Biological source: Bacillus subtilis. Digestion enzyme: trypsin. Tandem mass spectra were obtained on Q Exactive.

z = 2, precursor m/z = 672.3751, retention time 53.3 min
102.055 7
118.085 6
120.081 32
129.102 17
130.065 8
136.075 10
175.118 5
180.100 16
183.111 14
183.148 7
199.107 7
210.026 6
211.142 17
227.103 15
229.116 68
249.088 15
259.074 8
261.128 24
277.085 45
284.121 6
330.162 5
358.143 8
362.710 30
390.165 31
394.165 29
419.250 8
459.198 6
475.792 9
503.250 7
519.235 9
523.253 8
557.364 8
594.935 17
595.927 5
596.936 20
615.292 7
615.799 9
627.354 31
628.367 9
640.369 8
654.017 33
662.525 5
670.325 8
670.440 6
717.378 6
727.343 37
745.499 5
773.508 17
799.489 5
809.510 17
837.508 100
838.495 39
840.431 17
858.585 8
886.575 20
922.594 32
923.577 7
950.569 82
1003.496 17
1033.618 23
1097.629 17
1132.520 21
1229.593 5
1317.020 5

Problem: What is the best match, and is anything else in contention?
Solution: RPM[Oxidation]ILPIIM[Oxidation]EV (firm, 98%)

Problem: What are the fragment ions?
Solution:
* 102.055 = imm(E)
* 118.085 = y1
* 229.116 = y2-H2O
* 330.162 = y3-CH4SO
* 362.710 = b6^2
* 390.165 = int(IM[Oxidation]E)
* 394.165 = y3
* 419.250 = b7^2
* 475.792 = b8^2
* 503.250 = int(IIM[Oxidation]E)
* 627.354 = b5
* 640.369 = parent-CH4SO^2
* 717.378 = y6
* 837.508 = b7
* 886.575 = b8-CH4SO
* 950.569 = b8
* 1033.618 = b9-CH4SO
* 1097.629 = b9

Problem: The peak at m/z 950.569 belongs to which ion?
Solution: The peak at m/z 950.569 comes from b8, that is, the first 8 residues (RPMILPII), charge 1+.

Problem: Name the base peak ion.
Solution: The peak at m/z 837.508 is assigned to b7, which represents the first 7 residues (RPMILPI), charge 1+.

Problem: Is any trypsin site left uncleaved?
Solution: None present.

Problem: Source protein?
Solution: Ribonuclease J1 (rnjA, Q45493), residues 545 to 555.